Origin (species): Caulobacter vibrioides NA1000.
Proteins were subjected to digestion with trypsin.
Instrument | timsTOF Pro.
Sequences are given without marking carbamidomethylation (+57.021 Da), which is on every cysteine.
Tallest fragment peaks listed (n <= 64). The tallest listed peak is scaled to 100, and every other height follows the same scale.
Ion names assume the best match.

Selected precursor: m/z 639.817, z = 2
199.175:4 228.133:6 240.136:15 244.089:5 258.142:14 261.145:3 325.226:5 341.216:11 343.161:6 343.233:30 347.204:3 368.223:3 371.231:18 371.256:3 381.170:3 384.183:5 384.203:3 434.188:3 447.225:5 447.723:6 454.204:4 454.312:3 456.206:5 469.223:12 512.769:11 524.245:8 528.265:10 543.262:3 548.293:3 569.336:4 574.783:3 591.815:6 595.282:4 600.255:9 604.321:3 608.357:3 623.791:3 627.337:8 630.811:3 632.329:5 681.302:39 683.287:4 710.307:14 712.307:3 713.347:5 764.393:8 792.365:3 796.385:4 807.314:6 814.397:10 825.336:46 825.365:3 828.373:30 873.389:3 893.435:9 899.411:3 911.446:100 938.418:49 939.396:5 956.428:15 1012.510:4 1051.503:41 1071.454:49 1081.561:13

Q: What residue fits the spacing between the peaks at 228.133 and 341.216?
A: A residue mass of 113.084, that of leucine or isoleucine (L/I), matches the observed gap of 113.083.

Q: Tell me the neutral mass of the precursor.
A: Using (m/z − 1.00728) × 2, the mass is 1277.619 Da.

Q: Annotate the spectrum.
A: {"524.245": "y4", "595.282": "y5", "710.307": "y6", "825.336": "y7", "938.418": "y8", "1051.503": "y9", "228.133": "b2", "341.216": "b3", "630.811": "precursor-H2O++"}

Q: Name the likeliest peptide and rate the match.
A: NIILDDADFSR - 99%

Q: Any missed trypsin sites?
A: Missed sites: 0.

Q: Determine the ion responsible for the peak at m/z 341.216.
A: At m/z 341.216 the ion is b3, which denotes the first 3 residues (NII), charge 1+.